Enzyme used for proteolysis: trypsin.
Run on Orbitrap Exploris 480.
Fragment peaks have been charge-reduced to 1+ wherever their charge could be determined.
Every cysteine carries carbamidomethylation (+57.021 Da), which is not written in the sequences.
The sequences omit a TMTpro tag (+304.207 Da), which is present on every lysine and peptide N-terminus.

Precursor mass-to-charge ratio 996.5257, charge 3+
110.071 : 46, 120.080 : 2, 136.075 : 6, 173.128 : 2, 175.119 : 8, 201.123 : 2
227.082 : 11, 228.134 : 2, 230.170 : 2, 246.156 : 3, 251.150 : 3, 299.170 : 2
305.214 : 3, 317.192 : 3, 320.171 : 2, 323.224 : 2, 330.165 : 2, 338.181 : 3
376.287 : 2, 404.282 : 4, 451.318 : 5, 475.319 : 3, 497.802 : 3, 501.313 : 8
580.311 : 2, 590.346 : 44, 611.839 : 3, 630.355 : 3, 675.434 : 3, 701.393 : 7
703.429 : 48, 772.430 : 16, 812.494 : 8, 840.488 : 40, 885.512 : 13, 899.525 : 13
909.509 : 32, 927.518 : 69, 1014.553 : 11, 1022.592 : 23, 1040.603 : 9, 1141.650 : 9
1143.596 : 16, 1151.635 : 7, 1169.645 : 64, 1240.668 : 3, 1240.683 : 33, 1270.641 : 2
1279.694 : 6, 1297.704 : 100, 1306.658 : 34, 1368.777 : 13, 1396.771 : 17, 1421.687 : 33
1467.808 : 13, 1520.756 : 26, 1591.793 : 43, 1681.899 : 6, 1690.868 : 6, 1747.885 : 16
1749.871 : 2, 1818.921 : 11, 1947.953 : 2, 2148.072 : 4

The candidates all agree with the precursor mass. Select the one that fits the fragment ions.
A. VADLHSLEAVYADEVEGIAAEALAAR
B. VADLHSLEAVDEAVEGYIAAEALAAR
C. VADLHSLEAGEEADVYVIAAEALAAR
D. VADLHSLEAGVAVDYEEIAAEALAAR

VADLHSLEAGVAVDYEEIAAEALAAR, candidate D. The matched b and y ions number 21 for A, 21 for B, 23 for C and 32 for D.

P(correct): 0.99
Labelled peaks: 175.119 -> y1, 246.156 -> y2, 317.192 -> y3, 501.313 -> y5, 630.355 -> y6, 701.393 -> y7, 772.430 -> y8, 885.512 -> y9, 1014.553 -> y10, 1143.596 -> y11, 1306.658 -> y12, 1421.687 -> y13, 1520.756 -> y14, 1591.793 -> y15, 1690.868 -> y16, 1747.885 -> y17, 1818.921 -> y18, 1947.953 -> y19, 2148.072 -> y21, 404.282 -> b1, 475.319 -> b2, 590.346 -> b3, 703.429 -> b4, 840.488 -> b5, 927.518 -> b6, 1040.603 -> b7, 1169.645 -> b8, 1240.683 -> b9, 1297.704 -> b10, 1396.771 -> b11, 1467.808 -> b12, 1681.899 -> b14, 909.509 -> b6-H2O, 1022.592 -> b7-H2O, 1151.635 -> b8-H2O, 611.839 -> b9-H2O(2+), 1279.694 -> b10-H2O, 1270.641 -> b22-H2O(2+), 376.287 -> a1, 675.434 -> a4, 812.494 -> a5, 899.525 -> a6, 1141.650 -> a8, 1368.777 -> a11, 173.128 -> SL-CO internal, 201.123 -> SL internal, 228.134 -> AGV internal, 251.150 -> LH internal, 299.170 -> AGVA internal, 320.171 -> LHS-H2O internal, 330.165 -> SLE internal, 338.181 -> LHS internal, 110.071 -> Imm-H, 136.075 -> Imm-Y, 305.214 -> whole tag